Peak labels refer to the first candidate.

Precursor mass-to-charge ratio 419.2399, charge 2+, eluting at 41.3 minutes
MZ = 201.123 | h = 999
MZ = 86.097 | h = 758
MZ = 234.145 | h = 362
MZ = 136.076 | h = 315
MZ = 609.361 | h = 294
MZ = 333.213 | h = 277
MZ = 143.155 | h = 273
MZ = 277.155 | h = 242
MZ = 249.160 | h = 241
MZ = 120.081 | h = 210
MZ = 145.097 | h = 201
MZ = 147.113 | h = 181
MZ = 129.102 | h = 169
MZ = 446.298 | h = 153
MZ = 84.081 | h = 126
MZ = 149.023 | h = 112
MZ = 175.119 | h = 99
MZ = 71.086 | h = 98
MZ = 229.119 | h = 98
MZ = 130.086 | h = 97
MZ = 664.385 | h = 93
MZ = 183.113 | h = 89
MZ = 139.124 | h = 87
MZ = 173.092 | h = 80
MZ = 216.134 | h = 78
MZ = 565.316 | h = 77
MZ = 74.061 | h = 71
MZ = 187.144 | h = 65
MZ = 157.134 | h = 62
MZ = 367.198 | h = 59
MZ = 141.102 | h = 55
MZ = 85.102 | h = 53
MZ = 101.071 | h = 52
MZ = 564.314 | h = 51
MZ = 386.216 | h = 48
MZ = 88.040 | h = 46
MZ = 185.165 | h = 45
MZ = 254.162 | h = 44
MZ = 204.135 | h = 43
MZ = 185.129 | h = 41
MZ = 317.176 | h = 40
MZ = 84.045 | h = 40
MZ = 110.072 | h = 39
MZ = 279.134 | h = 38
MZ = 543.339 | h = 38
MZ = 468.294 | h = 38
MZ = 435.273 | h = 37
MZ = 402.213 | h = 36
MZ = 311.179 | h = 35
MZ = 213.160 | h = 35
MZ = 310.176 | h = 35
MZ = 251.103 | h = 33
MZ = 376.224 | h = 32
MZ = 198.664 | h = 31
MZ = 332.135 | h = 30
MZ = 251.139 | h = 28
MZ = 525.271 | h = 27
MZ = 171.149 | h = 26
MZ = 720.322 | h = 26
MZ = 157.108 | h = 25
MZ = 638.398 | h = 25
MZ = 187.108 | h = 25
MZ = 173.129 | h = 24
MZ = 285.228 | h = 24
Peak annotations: [(147.113, "y1 +K"), (234.145, "y2 +S"), (333.213, "y3 +V"), (446.298, "y4 +I"), (609.361, "y5 +Y"), (229.119, "b2 +DL"), (129.102, "y1-18"), (130.086, "y1-17"), (216.134, "y2-18"), (88.040, "a1"), (201.123, "a2"), (185.165, "internal-IV-28"), (187.108, "internal-VS"), (213.160, "internal-IV"), (249.160, "internal-LY-28"), (277.155, "internal-LY"), (376.224, "internal-YIV"), (84.081, "Imm-K-17"), (86.097, "Imm-L/I"), (136.076, "Imm-Y")]
Interpretation: DLYIVSK (almost certain)
Calculated mass: 836.4644 Da
Share of listed intensity explained: 63%
From protein: Aldo/keto reductase (FUT82_00960, A0A0B7GYV5)
Residues whose order the peaks leave open: D1-L2

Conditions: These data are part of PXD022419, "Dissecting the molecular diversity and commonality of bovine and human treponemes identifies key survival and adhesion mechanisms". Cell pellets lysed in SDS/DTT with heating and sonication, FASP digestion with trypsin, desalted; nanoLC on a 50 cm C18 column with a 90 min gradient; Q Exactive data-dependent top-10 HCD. Experimental condition: organism: Treponema phagedenis; material: cell pellet. Digestion enzyme: trypsin. The data come from Q Exactive.